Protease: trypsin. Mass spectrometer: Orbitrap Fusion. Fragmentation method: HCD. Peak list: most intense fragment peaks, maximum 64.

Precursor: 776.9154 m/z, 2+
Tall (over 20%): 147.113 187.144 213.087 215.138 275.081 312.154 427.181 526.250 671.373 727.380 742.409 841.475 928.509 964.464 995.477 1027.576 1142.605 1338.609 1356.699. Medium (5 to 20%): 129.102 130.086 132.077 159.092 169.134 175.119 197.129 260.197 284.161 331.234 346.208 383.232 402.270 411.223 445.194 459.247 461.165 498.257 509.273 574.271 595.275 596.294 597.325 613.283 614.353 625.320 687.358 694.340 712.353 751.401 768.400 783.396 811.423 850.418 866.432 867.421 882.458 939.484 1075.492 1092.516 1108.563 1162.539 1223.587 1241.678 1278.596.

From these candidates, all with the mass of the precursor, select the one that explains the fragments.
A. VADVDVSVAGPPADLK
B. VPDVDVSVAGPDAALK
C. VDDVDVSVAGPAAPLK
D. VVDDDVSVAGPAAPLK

B, which is VPDVDVSVAGPDAALK.

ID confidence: confident, 99%
Peak labels:
928.509  y10
742.409  y8
1142.605  y12
312.154  b3
526.250  b5
671.373  y7
427.181  int. PDVD
727.380  y15^2
1027.576  y11
213.087  int. PD
1356.699  y14
841.475  y9
147.113  y1
129.102  y1-H2O
383.232  a4
625.320  b6
1241.678  y13
694.340  b7-H2O
169.134  a2
411.223  b4
197.129  b2
402.270  y4
597.325  y6-NH3
712.353  b7
614.353  y6
498.257  a5
768.400  precursor-NH3^2
260.197  y2
331.234  y3
811.423  b8
882.458  b9
613.283  int. PDVDVS
284.161  a3
939.484  b10
130.086  y1-NH3
Likely also present: NC[Carbamidomethyl]WQNYLDFHR, charge 2, m/z 776.83; its peaks: y1 175.119, b2 275.081, y3 459.247, y4 574.271, y5 687.358, y6 850.418, y7 964.464, y8 1092.516, y9 1278.596